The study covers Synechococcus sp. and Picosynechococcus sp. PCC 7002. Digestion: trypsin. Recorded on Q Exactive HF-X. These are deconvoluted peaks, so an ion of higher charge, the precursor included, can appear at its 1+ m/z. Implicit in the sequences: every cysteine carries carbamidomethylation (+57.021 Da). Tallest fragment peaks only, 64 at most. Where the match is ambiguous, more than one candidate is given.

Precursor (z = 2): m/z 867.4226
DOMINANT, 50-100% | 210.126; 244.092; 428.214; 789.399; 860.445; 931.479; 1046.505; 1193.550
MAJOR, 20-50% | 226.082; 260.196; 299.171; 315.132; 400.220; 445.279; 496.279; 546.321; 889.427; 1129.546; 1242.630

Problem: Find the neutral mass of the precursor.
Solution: The expression (m/z − 1.00728) × 2 evaluates to 1732.831 Da.

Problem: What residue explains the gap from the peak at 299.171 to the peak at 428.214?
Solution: The gap amounts to 129.043; the matching residue is glutamate (E) at residue mass 129.043.

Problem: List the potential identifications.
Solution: LANELM(+15.99)DAANETGGAIK [99%]

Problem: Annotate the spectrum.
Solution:
ion	m/z
internal-NE-H2O	226.082
internal-NE	244.092
y2	260.196
b3	299.171
a4	400.220
b4	428.214
y5	445.279
y6	546.321
y8	789.399
y9	860.445
y10	931.479
y11	1046.505
y12-CH4SO	1129.546
y12	1193.550
y13-CH4SO	1242.630

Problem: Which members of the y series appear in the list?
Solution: y2, y5, y6, y8, y9, y10, y11 and y12.